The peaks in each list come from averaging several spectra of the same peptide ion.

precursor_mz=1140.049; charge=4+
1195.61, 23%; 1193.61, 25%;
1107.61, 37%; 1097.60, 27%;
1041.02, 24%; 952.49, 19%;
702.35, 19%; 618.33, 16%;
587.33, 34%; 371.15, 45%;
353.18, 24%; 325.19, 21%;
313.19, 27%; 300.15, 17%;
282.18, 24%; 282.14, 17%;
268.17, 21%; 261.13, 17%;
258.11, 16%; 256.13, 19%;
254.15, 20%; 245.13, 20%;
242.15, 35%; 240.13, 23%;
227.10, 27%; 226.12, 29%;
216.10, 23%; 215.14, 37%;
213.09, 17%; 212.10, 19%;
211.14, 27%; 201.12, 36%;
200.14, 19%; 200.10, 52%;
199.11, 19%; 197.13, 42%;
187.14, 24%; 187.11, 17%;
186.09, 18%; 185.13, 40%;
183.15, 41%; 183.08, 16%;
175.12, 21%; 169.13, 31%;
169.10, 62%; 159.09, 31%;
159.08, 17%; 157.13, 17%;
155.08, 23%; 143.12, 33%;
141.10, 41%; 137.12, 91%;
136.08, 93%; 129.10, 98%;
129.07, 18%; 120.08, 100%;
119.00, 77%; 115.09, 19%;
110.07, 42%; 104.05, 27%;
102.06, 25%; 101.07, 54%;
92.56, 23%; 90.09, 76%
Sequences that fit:
1) AQLASMGLN(deam)TASVAGMN(deam)LLADDAC(cam)VPLTTMVQDATAHLDVGQQR (confidence 0.60)
2) something unlisted (confidence 0.40)
Peak annotations: [(101.07, "Q immonium"), (104.05, "M immonium"), (110.07, "H immonium"), (175.12, "y1"), (183.08, "b2-NH3"), (200.10, "b2"), (313.19, "b3"), (587.33, "y5"), (702.35, "y6"), (952.49, "y8"), (1041.02, "y19^2"), (1195.61, "y11")]

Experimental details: The material is from Escherichia coli. Fragmented using HCD.